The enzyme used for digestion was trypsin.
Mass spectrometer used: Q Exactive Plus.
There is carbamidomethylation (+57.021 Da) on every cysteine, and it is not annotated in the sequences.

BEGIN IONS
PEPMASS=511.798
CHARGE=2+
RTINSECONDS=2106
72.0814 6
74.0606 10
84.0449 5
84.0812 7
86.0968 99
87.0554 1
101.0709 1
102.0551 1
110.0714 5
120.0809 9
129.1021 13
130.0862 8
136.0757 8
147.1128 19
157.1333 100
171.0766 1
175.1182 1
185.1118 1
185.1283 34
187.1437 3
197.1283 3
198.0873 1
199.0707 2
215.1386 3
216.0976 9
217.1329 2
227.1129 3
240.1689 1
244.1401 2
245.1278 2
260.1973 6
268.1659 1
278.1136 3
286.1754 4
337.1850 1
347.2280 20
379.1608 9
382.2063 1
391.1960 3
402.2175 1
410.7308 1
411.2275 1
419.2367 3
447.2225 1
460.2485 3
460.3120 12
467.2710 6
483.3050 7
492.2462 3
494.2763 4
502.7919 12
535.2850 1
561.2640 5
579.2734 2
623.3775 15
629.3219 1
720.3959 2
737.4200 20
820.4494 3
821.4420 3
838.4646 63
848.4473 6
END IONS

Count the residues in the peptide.
Length: 9 residues.

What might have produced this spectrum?
#1 ALTNYLSLK (99%)

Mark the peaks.
74.0606 immonium T
84.0812 immonium K-NH3
86.0968 immonium L/I
87.0554 immonium N
129.1021 y1-H2O
130.0862 y1-NH3
136.0757 immonium Y
147.1128 y1
157.1333 a2
185.1283 b2
187.1437 LT-CO internal
197.1283 LT-H2O internal
198.0873 TN-H2O internal
215.1386 LT internal
216.0976 TN internal
260.1973 y2
268.1659 b3-H2O
278.1136 NY internal
286.1754 b3
347.2280 y3
379.1608 TNY internal
382.2063 b4-H2O
391.1960 NYL internal
410.7308 y7-H2O++
411.2275 y7-NH3++
460.3120 y4
467.2710 y8-H2O++
492.2462 LTNY internal
502.7919 prec-H2O++
623.3775 y5
720.3959 y6-NH3
737.4200 y6
820.4494 y7-H2O
821.4420 y7-NH3
838.4646 y7